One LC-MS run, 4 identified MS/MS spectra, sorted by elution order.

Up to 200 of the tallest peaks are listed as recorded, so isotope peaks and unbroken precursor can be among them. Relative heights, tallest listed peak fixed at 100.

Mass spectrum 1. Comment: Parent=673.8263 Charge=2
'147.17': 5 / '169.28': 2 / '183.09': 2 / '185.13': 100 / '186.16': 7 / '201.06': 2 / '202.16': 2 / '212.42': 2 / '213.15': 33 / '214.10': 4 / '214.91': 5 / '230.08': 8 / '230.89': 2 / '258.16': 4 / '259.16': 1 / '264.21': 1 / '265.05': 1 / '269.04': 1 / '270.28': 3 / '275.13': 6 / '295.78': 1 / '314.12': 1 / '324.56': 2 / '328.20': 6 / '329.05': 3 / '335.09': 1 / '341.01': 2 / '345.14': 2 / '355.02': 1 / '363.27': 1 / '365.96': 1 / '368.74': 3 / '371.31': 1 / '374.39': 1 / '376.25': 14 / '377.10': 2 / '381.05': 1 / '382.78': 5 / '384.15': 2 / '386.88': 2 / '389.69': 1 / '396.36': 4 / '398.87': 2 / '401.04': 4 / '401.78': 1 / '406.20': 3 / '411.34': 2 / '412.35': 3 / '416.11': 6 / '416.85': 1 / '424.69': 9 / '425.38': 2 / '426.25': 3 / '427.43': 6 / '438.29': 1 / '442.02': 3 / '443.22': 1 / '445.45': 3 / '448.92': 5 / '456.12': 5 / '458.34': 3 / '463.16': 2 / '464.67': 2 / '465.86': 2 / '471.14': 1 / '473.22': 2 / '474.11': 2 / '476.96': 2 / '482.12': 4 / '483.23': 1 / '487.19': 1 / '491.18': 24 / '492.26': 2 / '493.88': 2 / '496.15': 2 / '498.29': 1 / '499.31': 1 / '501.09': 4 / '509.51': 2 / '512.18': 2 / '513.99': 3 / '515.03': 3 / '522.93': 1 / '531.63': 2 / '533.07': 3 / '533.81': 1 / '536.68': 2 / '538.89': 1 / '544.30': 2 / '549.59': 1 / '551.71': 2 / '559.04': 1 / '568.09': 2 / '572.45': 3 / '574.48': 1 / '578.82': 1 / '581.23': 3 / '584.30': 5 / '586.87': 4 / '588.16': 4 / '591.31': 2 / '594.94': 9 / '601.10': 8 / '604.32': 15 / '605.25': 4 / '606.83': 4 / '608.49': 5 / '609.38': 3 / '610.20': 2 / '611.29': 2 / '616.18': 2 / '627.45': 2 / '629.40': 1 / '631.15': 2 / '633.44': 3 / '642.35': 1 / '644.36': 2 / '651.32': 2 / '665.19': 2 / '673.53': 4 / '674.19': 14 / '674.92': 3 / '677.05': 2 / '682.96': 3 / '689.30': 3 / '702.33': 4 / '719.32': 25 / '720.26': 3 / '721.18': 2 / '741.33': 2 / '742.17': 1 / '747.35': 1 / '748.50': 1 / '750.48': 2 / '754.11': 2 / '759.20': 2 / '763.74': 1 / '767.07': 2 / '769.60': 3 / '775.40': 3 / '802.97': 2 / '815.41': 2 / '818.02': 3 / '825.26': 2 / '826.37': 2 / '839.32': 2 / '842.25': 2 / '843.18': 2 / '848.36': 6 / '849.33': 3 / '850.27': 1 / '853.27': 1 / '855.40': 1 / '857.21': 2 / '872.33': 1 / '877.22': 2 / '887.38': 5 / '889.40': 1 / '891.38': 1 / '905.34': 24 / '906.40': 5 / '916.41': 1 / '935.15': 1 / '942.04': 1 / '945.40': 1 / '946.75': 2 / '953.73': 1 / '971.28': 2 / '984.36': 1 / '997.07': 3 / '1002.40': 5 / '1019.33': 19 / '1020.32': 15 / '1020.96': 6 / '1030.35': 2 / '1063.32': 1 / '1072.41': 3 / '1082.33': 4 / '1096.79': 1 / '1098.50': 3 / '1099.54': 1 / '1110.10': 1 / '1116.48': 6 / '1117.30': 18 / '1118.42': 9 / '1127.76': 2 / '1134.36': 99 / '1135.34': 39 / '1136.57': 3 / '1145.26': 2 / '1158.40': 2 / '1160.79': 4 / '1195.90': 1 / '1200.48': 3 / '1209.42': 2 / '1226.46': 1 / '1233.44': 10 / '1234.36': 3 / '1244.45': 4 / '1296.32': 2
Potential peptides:
1) LVDNGEDIDTQK - 0.99
Monoisotopic mass: 1345.6361 Da
Annotation: 147.17 [y1], 185.13 [a2], 213.15 [b2], 275.13 [y2], 328.20 [b3], 376.25 [y3], 377.10 [y3 M+1], 424.69 [y7++], 482.12 [b5-NH3], 483.23 [b5-NH3 M+1], 491.18 [y4], 492.26 [y4 M+1], 604.32 [y5], 605.25 [y5 M+1], 702.33 [y6-NH3], 719.32 [y6], 720.26 [y6 M+1], 839.32 [b8-NH3], 848.36 [y7], 849.33 [y7 M+1], 887.38 [y8-H2O], 905.34 [y8], 906.40 [y8 M+1], 1002.40 [y9-NH3], 1019.33 [y9], 1020.32 [y9 M+1], 1072.41 [b10], 1116.48 [y10-H2O], 1134.36 [y10], 1135.34 [y10 M+1], 1200.48 [b11], 1233.44 [y11], 1234.36 [y11 M+1]

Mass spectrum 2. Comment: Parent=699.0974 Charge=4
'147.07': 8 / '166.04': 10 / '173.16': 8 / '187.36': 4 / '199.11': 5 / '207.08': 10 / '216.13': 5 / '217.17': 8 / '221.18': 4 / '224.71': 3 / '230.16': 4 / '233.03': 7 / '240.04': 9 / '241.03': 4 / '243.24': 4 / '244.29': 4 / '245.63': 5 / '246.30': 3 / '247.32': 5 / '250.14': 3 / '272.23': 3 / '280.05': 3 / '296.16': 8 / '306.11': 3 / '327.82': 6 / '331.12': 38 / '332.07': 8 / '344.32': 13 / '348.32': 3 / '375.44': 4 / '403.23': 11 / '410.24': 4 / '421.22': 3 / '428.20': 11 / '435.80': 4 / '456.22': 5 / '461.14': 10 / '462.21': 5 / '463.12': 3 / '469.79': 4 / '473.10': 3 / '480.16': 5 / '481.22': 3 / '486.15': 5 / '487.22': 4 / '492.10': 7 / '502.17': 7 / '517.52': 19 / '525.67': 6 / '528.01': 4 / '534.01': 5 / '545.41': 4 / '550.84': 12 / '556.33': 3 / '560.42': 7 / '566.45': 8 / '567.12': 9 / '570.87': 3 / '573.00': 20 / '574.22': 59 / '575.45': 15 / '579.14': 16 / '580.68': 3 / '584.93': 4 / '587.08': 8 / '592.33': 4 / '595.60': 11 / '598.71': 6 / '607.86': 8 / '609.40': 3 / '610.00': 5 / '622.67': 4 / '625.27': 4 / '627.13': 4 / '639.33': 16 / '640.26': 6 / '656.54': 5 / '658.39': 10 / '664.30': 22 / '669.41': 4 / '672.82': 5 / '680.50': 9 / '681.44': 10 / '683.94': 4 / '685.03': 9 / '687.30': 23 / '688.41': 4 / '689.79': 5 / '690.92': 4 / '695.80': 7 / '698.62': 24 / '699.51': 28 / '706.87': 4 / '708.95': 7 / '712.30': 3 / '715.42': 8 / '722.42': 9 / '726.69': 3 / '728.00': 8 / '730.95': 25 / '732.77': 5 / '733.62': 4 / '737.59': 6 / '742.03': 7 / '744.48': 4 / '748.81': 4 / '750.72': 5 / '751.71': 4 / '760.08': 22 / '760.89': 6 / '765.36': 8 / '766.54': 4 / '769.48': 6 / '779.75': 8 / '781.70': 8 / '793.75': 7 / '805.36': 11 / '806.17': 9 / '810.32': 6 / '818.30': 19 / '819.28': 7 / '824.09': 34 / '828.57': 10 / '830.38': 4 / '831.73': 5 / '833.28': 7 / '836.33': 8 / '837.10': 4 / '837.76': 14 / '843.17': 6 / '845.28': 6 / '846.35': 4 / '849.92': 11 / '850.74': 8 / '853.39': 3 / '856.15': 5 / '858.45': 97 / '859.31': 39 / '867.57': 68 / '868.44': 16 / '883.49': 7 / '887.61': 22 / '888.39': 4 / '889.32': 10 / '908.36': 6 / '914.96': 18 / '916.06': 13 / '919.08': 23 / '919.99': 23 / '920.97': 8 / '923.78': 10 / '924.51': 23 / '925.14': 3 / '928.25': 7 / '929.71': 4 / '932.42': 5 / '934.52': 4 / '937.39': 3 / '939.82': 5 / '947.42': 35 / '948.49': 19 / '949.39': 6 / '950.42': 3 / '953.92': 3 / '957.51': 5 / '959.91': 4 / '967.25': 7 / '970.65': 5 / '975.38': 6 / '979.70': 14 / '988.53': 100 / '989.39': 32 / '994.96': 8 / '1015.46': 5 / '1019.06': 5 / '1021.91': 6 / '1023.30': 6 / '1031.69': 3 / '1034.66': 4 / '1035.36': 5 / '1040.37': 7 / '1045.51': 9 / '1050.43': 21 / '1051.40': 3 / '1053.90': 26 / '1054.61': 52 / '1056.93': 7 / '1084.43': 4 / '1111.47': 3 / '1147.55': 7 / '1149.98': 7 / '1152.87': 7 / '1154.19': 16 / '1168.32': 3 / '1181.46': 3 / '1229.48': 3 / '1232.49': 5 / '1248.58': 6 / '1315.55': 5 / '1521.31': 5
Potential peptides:
1) AYGVAGHRHTPEIEQSIEMIGGEPSK - 0.99
Monoisotopic mass: 2792.3552 Da
Annotation: 147.07 [y1], 166.04 [y3++], 207.08 [a2], 331.12 [y3], 344.32 [y7++], 574.22 [y6], 687.30 [y7], 688.41 [y7 M+1], 818.30 [y8], 819.28 [y8 M+1], 824.09 [y15++ or b15++], 858.45 [b16-H2O++], 867.57 [b16++], 923.78 [b17++], 932.42 [b9-NH3], 947.42 [y9], 948.49 [y9 M+1], 988.53 [b18++], 1050.43 [b10], 1051.40 [b10 M+1], 1053.90 [b19++]

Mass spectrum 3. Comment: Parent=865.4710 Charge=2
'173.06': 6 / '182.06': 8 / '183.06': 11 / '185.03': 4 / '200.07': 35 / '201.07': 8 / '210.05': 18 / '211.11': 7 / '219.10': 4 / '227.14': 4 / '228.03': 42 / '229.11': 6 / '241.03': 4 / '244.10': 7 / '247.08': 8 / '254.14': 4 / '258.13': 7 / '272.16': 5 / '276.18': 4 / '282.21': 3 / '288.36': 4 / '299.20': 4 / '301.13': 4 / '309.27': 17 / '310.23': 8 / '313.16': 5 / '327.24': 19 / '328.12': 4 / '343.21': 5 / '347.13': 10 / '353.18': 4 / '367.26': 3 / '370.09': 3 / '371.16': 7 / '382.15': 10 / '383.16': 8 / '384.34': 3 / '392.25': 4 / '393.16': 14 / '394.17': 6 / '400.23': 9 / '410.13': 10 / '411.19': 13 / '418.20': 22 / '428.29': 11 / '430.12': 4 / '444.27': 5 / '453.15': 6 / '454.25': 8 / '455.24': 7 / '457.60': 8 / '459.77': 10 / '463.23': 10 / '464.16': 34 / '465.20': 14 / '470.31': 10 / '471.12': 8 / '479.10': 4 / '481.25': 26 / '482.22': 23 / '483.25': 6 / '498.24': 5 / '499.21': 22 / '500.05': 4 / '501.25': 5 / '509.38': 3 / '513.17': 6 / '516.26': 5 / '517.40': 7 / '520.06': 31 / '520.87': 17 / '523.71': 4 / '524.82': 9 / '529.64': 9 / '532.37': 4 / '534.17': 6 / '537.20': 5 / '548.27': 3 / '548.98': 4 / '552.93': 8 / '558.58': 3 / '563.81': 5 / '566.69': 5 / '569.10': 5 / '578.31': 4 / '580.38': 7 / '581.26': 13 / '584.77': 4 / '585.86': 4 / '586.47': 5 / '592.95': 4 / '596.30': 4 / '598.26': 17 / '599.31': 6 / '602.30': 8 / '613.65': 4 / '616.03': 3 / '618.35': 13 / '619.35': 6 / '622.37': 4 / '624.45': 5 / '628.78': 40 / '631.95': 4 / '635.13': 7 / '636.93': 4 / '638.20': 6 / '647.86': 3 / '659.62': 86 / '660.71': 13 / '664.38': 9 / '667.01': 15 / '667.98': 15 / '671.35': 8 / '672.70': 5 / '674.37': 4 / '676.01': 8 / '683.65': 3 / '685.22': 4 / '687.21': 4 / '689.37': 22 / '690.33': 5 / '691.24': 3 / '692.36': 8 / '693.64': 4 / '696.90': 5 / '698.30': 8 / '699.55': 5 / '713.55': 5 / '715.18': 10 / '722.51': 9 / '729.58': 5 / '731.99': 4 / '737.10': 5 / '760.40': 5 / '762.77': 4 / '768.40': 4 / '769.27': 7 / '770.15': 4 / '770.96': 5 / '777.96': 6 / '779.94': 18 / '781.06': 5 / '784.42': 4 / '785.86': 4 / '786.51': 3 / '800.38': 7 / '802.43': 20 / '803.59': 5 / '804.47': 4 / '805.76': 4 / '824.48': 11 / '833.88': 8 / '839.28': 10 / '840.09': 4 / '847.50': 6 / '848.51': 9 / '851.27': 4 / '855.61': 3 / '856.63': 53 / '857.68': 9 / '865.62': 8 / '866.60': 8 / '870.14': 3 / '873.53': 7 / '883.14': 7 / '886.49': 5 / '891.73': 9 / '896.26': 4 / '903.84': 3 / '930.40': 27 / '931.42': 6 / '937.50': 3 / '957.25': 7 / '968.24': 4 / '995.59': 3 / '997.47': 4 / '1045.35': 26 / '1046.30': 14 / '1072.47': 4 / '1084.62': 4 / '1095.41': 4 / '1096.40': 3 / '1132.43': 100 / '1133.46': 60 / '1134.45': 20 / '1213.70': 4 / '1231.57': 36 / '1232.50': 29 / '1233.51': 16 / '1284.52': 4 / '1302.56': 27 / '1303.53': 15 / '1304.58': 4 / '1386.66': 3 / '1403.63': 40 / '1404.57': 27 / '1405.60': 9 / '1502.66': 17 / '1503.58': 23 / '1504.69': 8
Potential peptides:
1) QVVTAVSDGAIATVAAEK - 0.99
Monoisotopic mass: 1728.9258 Da
Annotation: 200.07 [a2], 210.05 [b2-H2O], 228.03 [b2], 299.20 [a3], 327.24 [b3], 347.13 [y3], 400.23 [a4 or y4-H2O], 410.13 [b4-H2O], 411.19 [b4-NH3], 418.20 [y4], 428.29 [b4 or y9-H2O++], 481.25 [b5-H2O], 499.21 [b5], 500.05 [b5 M+1], 581.26 [b6-NH3], 598.26 [b6], 599.31 [b6 M+1], 618.35 [y6], 619.35 [y6 M+1], 685.22 [b7], 689.37 [y7], 690.33 [y7 M+1], 784.42 [y8-H2O], 800.38 [b8], 802.43 [y8], 803.59 [y8 M+1], 839.28 [b9-H2O], 840.09 [b9-H2O M+1], 856.63 [precursor-H2O++], 930.40 [y10], 931.42 [y10 M+1], 1045.35 [y11], 1046.30 [y11 M+1], 1132.43 [y12], 1133.46 [y12 M+1], 1231.57 [y13], 1232.50 [y13 M+1], 1302.56 [y14], 1303.53 [y14 M+1], 1386.66 [y15-NH3], 1403.63 [y15], 1404.57 [y15 M+1], 1502.66 [y16]

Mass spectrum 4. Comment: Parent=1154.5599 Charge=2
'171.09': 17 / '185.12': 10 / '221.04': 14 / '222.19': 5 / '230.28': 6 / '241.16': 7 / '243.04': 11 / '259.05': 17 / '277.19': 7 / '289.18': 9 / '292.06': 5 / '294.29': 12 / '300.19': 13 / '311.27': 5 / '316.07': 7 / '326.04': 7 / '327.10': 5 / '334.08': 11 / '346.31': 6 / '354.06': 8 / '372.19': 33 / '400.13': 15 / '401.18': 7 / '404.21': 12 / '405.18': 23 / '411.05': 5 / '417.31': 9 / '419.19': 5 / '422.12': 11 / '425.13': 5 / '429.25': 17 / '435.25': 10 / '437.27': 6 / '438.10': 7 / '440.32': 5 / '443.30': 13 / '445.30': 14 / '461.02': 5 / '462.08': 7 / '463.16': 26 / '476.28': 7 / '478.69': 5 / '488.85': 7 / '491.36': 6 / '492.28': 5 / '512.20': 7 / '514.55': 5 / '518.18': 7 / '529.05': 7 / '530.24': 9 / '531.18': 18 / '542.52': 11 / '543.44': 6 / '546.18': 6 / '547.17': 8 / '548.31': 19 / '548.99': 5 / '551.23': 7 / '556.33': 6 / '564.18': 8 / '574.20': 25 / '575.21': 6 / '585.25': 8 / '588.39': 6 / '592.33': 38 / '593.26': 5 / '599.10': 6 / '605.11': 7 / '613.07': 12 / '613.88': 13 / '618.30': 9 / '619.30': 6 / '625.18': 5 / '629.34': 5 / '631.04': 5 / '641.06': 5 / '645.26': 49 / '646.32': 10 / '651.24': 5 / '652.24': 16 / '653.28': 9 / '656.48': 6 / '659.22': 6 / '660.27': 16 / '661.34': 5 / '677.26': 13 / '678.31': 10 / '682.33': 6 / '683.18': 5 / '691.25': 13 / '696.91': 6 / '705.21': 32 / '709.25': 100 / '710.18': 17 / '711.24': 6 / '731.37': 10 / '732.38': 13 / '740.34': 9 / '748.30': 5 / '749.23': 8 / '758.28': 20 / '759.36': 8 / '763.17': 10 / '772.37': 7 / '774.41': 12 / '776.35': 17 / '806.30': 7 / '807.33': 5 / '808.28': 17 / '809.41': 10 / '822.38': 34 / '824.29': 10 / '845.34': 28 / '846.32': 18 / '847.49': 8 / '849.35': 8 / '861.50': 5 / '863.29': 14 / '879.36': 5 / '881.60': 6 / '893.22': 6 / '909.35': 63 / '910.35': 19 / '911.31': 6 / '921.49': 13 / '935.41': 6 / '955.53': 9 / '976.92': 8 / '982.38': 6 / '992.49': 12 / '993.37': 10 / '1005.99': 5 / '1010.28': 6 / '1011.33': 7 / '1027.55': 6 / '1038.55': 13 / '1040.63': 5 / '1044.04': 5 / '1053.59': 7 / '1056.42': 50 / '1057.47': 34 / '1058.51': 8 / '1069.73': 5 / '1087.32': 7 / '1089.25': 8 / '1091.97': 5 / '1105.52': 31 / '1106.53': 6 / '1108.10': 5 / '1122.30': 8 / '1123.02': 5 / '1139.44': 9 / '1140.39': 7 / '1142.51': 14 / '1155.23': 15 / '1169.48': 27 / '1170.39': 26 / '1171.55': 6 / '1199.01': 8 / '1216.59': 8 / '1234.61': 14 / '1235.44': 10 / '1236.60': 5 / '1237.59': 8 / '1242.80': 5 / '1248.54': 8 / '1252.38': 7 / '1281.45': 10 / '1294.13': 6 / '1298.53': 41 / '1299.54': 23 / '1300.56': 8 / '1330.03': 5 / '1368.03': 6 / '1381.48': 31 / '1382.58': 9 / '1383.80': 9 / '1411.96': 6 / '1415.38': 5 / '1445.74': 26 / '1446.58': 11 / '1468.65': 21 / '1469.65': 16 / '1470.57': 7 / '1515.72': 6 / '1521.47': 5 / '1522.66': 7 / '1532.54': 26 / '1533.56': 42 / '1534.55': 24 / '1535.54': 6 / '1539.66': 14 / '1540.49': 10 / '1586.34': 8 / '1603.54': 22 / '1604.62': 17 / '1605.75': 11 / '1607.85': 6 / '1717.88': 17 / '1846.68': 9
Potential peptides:
1) YGLEELASFELFSIGTEQM[Oxidation]K - 0.99
Monoisotopic mass: 2307.0981 Da
Annotation: 221.04 [b2], 316.07 [b3-H2O], 334.08 [b3], 404.21 [y3-H2O], 422.12 [y3], 463.16 [b4], 551.23 [y4], 564.18 [a5], 574.20 [b5-H2O], 575.21 [b5-H2O M+1], 585.25 [y10++], 592.33 [b5], 593.26 [b5 M+1], 652.24 [y5], 677.26 [a6], 691.25 [y6-H2O], 705.21 [b6], 709.25 [y6], 710.18 [y6 M+1], 748.30 [a7], 758.28 [b7-H2O], 759.36 [b7-H2O M+1], 776.35 [b7], 822.38 [y7], 845.34 [b8-H2O], 846.32 [b8-H2O M+1], 863.29 [b8], 909.35 [y8], 910.35 [y8 M+1], 982.38 [a9], 992.49 [b9-H2O], 1056.42 [y9], 1057.47 [y9 M+1], 1139.44 [b10], 1140.39 [b10 M+1], 1169.48 [y10], 1234.61 [b11-H2O], 1235.44 [b11-H2O M+1], 1298.53 [y11], 1299.54 [y11 M+1], 1445.74 [y12], 1446.58 [y12 M+1], 1468.65 [b13-H2O], 1469.65 [b13-H2O M+1], 1515.72 [y13-NH3], 1532.54 [y13]

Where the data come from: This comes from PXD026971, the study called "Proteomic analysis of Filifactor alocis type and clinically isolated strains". The biological material was derived from Filifactor alocis. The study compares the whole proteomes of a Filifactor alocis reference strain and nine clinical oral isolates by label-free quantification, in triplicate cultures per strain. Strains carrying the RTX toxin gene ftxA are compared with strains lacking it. Recorded for this sample: material: cells; medium: fastidious anaerobe agar; time: 3 days; extract: tryptic digest (PreOmics iST). Digest: trypsin. Which instrument and fragmentation? Orbitrap Fusion and HCD. Fragment masses are of low resolution, good to about 0.5 m/z.